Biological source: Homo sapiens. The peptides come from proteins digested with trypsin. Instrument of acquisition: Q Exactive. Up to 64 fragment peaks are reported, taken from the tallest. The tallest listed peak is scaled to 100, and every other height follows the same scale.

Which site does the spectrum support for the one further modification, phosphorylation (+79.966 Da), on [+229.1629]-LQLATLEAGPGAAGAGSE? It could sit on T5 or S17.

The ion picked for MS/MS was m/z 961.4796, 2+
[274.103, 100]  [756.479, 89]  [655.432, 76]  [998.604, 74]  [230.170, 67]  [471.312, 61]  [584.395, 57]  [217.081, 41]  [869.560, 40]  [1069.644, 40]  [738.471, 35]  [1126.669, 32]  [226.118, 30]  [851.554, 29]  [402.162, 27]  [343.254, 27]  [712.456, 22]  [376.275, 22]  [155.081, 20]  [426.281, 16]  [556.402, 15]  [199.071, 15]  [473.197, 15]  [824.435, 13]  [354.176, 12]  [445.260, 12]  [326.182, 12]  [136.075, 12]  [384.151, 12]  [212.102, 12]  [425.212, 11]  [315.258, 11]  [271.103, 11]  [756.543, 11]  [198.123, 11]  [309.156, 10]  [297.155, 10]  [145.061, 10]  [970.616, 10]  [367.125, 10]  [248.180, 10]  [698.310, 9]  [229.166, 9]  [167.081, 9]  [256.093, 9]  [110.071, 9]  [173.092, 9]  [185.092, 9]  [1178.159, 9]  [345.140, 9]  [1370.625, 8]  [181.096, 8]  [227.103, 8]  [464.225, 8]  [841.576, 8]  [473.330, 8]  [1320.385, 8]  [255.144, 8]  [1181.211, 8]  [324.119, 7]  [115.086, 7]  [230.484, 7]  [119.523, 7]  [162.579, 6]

The evidence from b5 at 756.479, b6 at 869.560 and b7 at 998.604 fits S17 and not T5. The modified residue is S17: [+229.1629]-LQLATLEAGPGAAGAGS[+79.9663]E.

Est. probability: 0.99
Assignments:
343.254 b1
471.312 b2
584.395 b3
655.432 b4
756.479 b5
869.560 b6
998.604 b7
1069.644 b8
1126.669 b9
217.081 y2-H3PO4
274.103 y3-H3PO4
345.140 y4-H3PO4
402.162 y5-H3PO4
473.197 y6-H3PO4
698.310 y9-H3PO4
738.471 b5-H2O
851.554 b6-H2O
315.258 a1
556.402 a3
970.616 a7
155.081 int GP
173.092 int AT
212.102 int GPG
226.118 int AGP
297.155 int PGAA
354.176 int PGAAG
425.212 int PGAAGA
230.170 tag ion